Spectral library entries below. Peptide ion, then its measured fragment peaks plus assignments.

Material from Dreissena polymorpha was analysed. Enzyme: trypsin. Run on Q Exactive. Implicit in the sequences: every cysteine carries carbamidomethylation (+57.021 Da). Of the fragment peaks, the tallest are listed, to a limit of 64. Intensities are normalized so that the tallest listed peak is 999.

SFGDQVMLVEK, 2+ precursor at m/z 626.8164
87.056 / 114
101.071 / 211 "imm. Q"
102.055 / 195 "imm. E"
104.053 / 112 "imm. M"
110.072 / 392
112.087 / 54
115.087 / 61
120.081 / 941 "imm. F"
127.087 / 310
128.107 / 55
129.066 / 56
129.102 / 770 "y(1)-H2O"
130.065 / 160
130.086 / 198 "y(1)-NH3"
136.076 / 358
141.102 / 56
143.118 / 121
147.113 / 205 "y(1)"
155.081 / 42
155.118 / 57
157.096 / 43
157.134 / 43
159.092 / 191
162.091 / 54
169.133 / 70
171.113 / 66
173.129 / 146
175.119 / 516
183.112 / 60
185.164 / 41
186.087 / 47
187.144 / 375
200.140 / 455
201.123 / 154
207.092 / 46
207.113 / 999 "a(2)"
215.139 / 44
226.155 / 41
228.134 / 252
235.108 / 132 "b(2)"
258.144 / 68 "y(2)-H2O"
272.172 / 65
276.154 / 49 "y(2)"
284.160 / 46
294.180 / 41
327.203 / 56
369.227 / 44
375.224 / 68 "y(3)"
414.237 / 52
485.182 / 45
488.308 / 66 "y(4)"
558.278 / 49
558.783 / 60
617.342 / 44
619.344 / 143 "y(5)"
644.308 / 58
687.373 / 52
718.413 / 58 "y(6)"
746.402 / 49
814.379 / 143
927.461 / 169
1018.520 / 155 "y(9)"
1019.537 / 48
1026.523 / 119
Est. probability: 99%

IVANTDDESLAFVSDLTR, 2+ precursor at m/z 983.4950
136.076 / 355
138.055 / 118
147.112 / 137
155.081 / 271
158.092 / 122 "y(1)-NH3"
159.092 / 334
175.119 / 999 "y(1)"
185.092 / 148
185.165 / 504 "a(2)"
197.130 / 118
201.123 / 282
213.160 / 432 "b(2)"
219.114 / 119
221.129 / 482
226.119 / 137
227.102 / 164
249.123 / 290
272.135 / 416
276.166 / 149 "y(2)"
304.935 / 140
304.971 / 122
387.270 / 297
389.253 / 168 "y(3)"
468.294 / 131
532.291 / 363
591.308 / 369 "y(5)"
600.799 / 126
646.357 / 119
670.397 / 381
690.377 / 277 "y(6)"
733.377 / 259
834.432 / 563
837.454 / 579 "y(7)"
885.556 / 153
908.491 / 575 "y(8)"
909.483 / 295
975.030 / 379
997.500 / 166
998.486 / 136
1021.561 / 414 "y(9)"
1054.509 / 323
1055.498 / 266
1060.542 / 141
1108.582 / 391 "y(10)"
1151.577 / 938
1152.564 / 781
1165.612 / 445
1229.610 / 274
1237.633 / 299 "y(11)"
1242.646 / 165
1248.598 / 142
1265.612 / 146
1266.610 / 155
1276.648 / 119
1352.667 / 319 "y(12)"
1353.701 / 153
1374.668 / 147
1409.638 / 419
1425.632 / 127
1426.641 / 380
1467.707 / 165 "y(13)"
1568.739 / 326 "y(14)"
1694.957 / 388
1753.843 / 137 "y(16)"
Est. probability: 99%